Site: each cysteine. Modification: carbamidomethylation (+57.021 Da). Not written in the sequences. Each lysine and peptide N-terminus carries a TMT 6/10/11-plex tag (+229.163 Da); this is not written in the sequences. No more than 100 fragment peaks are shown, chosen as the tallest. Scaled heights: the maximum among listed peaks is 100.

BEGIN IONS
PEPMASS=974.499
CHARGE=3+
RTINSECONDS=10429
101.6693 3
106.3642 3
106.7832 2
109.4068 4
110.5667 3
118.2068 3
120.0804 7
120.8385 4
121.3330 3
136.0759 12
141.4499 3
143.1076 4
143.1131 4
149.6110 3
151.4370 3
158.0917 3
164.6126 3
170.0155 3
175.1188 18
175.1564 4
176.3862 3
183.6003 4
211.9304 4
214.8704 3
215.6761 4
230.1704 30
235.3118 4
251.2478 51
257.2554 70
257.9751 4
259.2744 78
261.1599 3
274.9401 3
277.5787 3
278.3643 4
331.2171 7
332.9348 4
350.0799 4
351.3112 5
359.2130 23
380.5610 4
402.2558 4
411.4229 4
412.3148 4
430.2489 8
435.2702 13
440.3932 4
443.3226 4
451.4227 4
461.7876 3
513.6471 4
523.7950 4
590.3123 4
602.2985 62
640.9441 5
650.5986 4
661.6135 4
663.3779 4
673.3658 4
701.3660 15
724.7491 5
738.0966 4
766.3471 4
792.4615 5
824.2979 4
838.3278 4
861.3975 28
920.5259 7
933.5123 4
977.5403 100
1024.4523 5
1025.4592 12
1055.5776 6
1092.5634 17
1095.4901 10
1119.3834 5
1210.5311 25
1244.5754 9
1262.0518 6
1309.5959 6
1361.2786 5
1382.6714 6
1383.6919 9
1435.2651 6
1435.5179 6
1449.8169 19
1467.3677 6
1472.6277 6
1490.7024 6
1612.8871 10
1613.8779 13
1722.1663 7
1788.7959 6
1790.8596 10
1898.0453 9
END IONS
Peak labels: y1 +R 175.1188, y3 +FL 435.2702, y5 +VE 663.3779, y8 +TGV 920.5259, y9 +G 977.5403, y10 +D 1092.5634, y11 +K 1449.8169, y12 +Y 1612.8871, y15 +ADV 1898.0453, b1 +E 359.2130, b2 +A 430.2489, b4 +GD 602.2985, b5 +V 701.3660, b6 +C 861.3975, b7 +Y 1024.4523, b8 +A 1095.4901, b9 +D 1210.5311, b10 +V 1309.5959, b11 +Y 1472.6277, y1-NH3 158.0917, a1 331.2171, a2 402.2558, internal FL 261.1599, imm(F) 120.0804, imm(Y) 136.0759, intact tag 230.1704, y12 isotope 1613.8779
Candidate: EAGDVCYADVYKDGTGVVEFLR (prob. 99%)
Theoretical neutral mass: 2920.4683 Da
Share of listed intensity explained: 49%
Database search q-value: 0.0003
Neutral mass: 2920.475 Da
Order not fixed by the main ion series: G3-D4, T15-V17, V18-E19, F20-L21

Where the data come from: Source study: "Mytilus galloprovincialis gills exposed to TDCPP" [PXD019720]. Species: Mytilus galloprovincialis. Conditions of this sample: run type: fraction series; material: gills; mixed conditions: control, solvent control (acetone) and TDCPP 10 µg/L at 7 and 28 days; extract: high pH reversed-phase peptide fraction; fraction: fraction 4. Proteins were digested with trypsin. MS instrument: LTQ Orbitrap Elite.